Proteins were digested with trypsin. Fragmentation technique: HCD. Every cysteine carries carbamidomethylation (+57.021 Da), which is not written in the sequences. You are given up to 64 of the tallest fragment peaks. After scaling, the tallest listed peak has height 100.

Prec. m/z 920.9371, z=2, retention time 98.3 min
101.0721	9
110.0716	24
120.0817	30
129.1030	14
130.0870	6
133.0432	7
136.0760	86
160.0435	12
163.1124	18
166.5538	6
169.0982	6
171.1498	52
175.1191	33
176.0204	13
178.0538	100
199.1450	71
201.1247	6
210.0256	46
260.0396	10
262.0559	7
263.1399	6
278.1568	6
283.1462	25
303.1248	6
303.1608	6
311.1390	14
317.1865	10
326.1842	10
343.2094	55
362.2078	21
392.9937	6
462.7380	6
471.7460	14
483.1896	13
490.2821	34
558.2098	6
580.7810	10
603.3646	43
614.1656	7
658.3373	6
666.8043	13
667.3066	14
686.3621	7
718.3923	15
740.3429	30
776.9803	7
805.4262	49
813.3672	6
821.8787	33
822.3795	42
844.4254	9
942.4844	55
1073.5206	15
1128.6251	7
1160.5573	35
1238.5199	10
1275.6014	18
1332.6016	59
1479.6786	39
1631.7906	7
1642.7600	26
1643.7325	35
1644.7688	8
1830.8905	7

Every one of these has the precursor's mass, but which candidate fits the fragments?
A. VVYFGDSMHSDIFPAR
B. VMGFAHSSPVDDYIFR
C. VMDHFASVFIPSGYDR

A, peptide VVYFGDSMHSDIFPAR.

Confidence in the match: 99%
Assignments: 110.0716 imm. H; 120.0817 imm. F; 136.0760 imm. Y; 169.0982 PA internal; 171.1498 a(2); 175.1191 y(1); 199.1450 b(2); 263.1399 VY internal; 283.1462 YF-CO internal; 311.1390 YF internal; 326.1842 y(3)-NH3; 343.2094 y(3); 362.2078 b(3); 462.7380 y(8)-H2O++; 471.7460 y(8)++; 483.1896 YFGD internal; 490.2821 y(4); 580.7810 y(10)++; 603.3646 y(5); 666.8043 y(12)++; 667.3066 b(12)-H2O++; 718.3923 y(6); 740.3429 y(13)++; 805.4262 y(7); 813.3672 y(14)-NH3++; 821.8787 y(14)++; 822.3795 y(14)++ 13C; 942.4844 y(8); 1073.5206 y(9); 1160.5573 y(10); 1238.5199 b(11); 1275.6014 y(11); 1332.6016 y(12); 1479.6786 y(13); 1642.7600 y(14)